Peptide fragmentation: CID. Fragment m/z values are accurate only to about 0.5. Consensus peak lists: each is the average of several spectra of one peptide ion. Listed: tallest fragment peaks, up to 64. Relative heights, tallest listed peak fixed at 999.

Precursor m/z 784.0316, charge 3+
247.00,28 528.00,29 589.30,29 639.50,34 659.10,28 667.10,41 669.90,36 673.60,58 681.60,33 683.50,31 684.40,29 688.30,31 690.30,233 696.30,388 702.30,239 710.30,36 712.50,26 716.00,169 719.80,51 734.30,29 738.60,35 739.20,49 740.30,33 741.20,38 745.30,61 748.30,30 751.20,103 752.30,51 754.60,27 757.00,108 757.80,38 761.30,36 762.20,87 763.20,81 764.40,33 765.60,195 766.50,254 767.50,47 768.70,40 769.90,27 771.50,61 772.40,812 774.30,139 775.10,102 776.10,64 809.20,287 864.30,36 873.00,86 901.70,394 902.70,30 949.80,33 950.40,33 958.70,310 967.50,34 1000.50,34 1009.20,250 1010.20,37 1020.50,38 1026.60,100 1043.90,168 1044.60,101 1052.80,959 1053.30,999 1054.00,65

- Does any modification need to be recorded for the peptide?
  Modified: yes (oxidation on M17 and carbamidomethylation on C18).

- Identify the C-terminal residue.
  R = arginine.

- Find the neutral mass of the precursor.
  First m/z − 1.00728, then × 3: 2349.073 Da.

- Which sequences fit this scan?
  VFSTNGQSVNFDTIKEM(ox)C(cam)TR
Reliability: 0.99

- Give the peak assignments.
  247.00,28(b2) 528.00,29(?) 589.30,29(b6-NH3) 639.50,34(?) 659.10,28(?) 667.10,41(?) 669.90,36(?) 673.60,58(?) 681.60,33(?) 683.50,31(?) 684.40,29(?) 688.30,31(?) 690.30,233(b13-H2O(2+)) 696.30,388(?) 702.30,239(y18(3+)) 710.30,36(?) 712.50,26(?) 716.00,169(y11(2+)) 719.80,51(?) 734.30,29(b7) 738.60,35(?) 739.20,49(?) 740.30,33(?) 741.20,38(?) 745.30,61(?) 748.30,30(?) 751.20,103(y19(3+)) 752.30,51(?) 754.60,27(?) 757.00,108(?) 757.80,38(?) 761.30,36(?) 762.20,87(?) 763.20,81(?) 764.40,33(?) 765.60,195(y12(2+)) 766.50,254(?) 767.50,47(?) 768.70,40(?) 769.90,27(?) 771.50,61(?) 772.40,812(?) 774.30,139(?) 775.10,102(?) 776.10,64(?) 809.20,287(y13(2+)) 864.30,36(?) 873.00,86(y14(2+)) 901.70,394(y15(2+)) 902.70,30(?) 949.80,33(?) 950.40,33(?) 958.70,310(y16(2+)) 967.50,34(?) 1000.50,34(?) 1009.20,250(y17(2+)) 1010.20,37(?) 1020.50,38(?) 1026.60,100(?) 1043.90,168(?) 1044.60,101(?) 1052.80,959(y18(2+)) 1053.30,999(?) 1054.00,65(?)

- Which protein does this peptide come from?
  Pulmonary surfactant-associated protein A (Sftpa1, P08427), residues 138 to 157.

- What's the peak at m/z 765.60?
  m/z 765.60 is due to y12(2+), that is, the last 12 residues (VNFDTIKEMCTR), charge 2+.